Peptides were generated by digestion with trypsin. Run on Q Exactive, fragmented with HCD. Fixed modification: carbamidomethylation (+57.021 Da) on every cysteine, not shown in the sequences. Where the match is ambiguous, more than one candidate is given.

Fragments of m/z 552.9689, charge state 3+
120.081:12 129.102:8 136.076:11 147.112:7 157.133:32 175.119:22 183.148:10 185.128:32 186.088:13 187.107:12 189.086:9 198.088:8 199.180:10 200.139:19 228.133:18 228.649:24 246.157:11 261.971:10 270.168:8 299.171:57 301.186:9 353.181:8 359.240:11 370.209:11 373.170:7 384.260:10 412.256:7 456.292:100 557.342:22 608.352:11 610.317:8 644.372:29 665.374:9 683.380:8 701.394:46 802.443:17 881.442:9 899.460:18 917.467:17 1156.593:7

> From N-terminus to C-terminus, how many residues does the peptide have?
It has 17 residues.

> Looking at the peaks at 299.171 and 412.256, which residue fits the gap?
A difference of 113.085 is observed; it matches leucine or isoleucine (L/I), residue mass 113.084.

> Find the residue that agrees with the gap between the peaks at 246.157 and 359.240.
Gap: 113.083 | Match: leucine or isoleucine (L/I) | Residue mass: 113.084

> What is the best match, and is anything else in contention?
IANLASGLDTGSTPIAR
Assignment confidence: 99%

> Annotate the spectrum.
456.29 y4, 299.17 b3, 701.39 y7, 185.13 b2, 157.13 a2, 644.37 y6, 228.65 y4++, 557.34 y5, 175.12 y1, 200.14 int NL-CO, 899.46 y9-H2O, 228.13 int NL, 802.44 y8, 917.47 y9, 186.09 int AN, 246.16 y2, 370.21 int ANLA, 359.24 y3, 384.26 a4, 189.09 int ST, 683.38 y7-H2O, 270.17 y5-H2O++, 610.32 b7-NH3, 412.26 b4, 1156.59 y12-H2O, 373.17 int SGLD

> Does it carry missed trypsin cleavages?
Missed sites: 0.

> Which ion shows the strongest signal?
m/z 456.292 is y4: the last 4 residues (PIAR), charge 1+.

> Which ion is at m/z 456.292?
Identity of m/z 456.292: y4 - the last 4 residues (PIAR), charge 1+.